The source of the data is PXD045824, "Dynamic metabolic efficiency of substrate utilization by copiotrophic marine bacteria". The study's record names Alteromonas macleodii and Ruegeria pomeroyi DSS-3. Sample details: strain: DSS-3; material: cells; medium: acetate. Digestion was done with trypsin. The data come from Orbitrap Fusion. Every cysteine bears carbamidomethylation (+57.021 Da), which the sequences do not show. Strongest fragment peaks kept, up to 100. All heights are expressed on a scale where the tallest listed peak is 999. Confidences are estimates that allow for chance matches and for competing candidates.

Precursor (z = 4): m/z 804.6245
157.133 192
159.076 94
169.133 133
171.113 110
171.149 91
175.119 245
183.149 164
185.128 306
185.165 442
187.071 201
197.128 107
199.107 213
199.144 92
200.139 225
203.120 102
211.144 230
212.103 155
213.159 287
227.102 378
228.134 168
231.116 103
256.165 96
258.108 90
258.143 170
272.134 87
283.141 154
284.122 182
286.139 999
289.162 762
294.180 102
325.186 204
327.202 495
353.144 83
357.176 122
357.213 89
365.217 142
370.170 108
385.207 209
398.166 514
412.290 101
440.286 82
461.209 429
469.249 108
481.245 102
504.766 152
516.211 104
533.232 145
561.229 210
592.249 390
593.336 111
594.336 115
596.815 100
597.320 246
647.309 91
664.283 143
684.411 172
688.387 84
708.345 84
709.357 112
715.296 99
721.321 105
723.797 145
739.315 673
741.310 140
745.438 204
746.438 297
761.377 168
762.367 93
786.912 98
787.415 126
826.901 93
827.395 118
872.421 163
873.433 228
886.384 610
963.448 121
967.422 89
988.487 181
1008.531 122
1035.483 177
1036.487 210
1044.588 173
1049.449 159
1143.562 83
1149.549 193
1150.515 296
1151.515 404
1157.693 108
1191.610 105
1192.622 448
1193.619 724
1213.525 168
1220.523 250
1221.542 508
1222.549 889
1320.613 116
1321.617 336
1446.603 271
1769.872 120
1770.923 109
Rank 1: IVNIGNQASDHTGVYTVPEGNYFFMGDNR - 90%
Calculated mass: 3214.4778 Da; Cleavages seen: 12 of 28; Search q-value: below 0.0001; Organism: Ruegeria pomeroyi; Measured neutral mass: 3214.469 Da
Assigned peaks: 175.119: y1, 185.165: a2, 213.159: b2, 258.143: internal-TGV, 272.134: y2-NH3, 284.122: internal-PEG, 289.162: y2, 327.202: b3, 398.166: internal-PEGN, 412.290: a4, 440.286: b4, 461.209: y4, 561.229: internal-PEGNY, 592.249: y5, 593.336: b6-H2O, 715.296: y12-NH3(2+), 739.315: y6, 826.901: b16-H2O(2+), 827.395: b16-NH3(2+), 886.384: y7, 1049.449: y8, 1220.523: y10, 1446.603: y12, 1769.872: b17